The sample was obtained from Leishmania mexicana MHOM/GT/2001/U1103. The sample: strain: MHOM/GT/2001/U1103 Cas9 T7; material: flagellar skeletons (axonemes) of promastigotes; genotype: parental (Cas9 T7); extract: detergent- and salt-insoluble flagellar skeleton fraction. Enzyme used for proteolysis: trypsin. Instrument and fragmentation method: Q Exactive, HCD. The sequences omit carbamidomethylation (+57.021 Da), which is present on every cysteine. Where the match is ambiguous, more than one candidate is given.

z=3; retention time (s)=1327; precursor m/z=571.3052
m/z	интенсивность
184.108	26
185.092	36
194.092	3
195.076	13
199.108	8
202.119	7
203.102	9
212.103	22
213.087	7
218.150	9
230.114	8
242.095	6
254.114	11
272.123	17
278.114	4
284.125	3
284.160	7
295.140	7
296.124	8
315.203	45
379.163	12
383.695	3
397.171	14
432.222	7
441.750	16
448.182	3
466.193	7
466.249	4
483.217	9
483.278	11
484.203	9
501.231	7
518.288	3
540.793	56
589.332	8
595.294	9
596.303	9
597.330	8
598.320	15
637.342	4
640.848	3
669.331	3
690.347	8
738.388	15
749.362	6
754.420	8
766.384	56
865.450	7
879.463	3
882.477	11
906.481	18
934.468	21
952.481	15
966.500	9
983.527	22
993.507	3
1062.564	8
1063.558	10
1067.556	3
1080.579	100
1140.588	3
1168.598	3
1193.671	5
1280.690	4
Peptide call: QTTTSLPTQRPGEPAK - 99%
Precursor error: +2.2 ppm
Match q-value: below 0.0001
Source protein: Uncharacterized protein (LMXM_02_0550, E9AJL7)
Protein positions: 37-52
Taxon: Leishmania mexicana
Neutral mass: 1710.894 Da
Peak identities:
  218.150 y(2)
  315.203 y(3)
  598.320 y(6)
  754.420 y(7)
  882.477 y(8)
  983.527 y(9)
  1080.579 y(10)
  540.793 y(10)++
  1193.671 y(11)
  597.330 y(11)++
  1280.690 y(12)
  640.848 y(12)++
  230.114 b(2)
  865.450 y(8)-NH3
  966.500 y(9)-NH3
  1062.564 y(10)-H2O
  1063.558 y(10)-NH3
  212.103 b(2)-H2O
  213.087 b(2)-NH3
  501.231 b(5)-H2O
  690.347 b(13)-H2O++
  202.119 a(2)
  185.092 internal TT-H2O
  199.108 internal PT
  203.102 internal TT
  284.125 internal PGE
  637.342 internal PTQRPG